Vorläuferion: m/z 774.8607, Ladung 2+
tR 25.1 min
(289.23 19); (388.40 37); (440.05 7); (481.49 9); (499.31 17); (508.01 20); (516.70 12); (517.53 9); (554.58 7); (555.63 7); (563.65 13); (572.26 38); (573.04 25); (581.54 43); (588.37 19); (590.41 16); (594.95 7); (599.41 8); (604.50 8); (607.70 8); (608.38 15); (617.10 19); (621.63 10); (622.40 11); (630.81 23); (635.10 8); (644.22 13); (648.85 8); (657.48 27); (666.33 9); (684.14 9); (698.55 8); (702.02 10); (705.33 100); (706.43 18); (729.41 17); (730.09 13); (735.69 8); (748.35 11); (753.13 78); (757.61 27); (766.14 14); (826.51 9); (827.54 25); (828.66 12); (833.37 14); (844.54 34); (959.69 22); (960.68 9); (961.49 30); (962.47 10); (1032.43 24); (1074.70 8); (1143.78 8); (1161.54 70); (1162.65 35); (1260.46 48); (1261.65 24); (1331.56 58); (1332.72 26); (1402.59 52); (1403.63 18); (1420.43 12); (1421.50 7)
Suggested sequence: TC(cam)GRDDQQAEVAAK, probability 99%
Molecular formula: C60H101N21O25S
Calculated monoisotopic mass: 1547.6998 Da
Precursor error: +4.5 ppm
Matched intensity: 62%
Backbone bonds with an ion: 10 of 13
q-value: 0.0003
Neutral mass: 1547.707 Da
Interpreted peaks: {"y3+": 289.23, "y4+": 388.40, "y6+": 588.37, "y8+": 844.54, "y10+": 1074.70, "b5+": 590.41, "b6+": 705.33, "b7+": 833.37, "b8+": 961.49, "b8++": 481.49, "b9+": 1032.43, "b10+": 1161.54, "b10++": 581.54, "b11+": 1260.46, "b11++": 630.81, "b12+": 1331.56, "b12++": 666.33, "b13+": 1402.59, "b13++": 702.02, "y5-H2O+": 499.31, "y8-H2O+": 826.51, "b5-H2O+": 572.26, "p-H2O++": 766.14, "b6+ iso1": 706.43, "b8+ iso1": 962.47, "b10+ iso1": 1162.65, "b11+ iso1": 1261.65, "b12+ iso1": 1332.72, "b13+ iso1": 1403.63}

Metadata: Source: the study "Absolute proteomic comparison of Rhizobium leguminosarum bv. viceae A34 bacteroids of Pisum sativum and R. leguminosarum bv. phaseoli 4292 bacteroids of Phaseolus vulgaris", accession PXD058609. Experimental condition: material: root nodule bacteroids. Enzymatic digestion was performed using trypsin. Fragment spectra were generated by CID and measured on LTQ Orbitrap. Fragment tolerance: 0.5 m/z.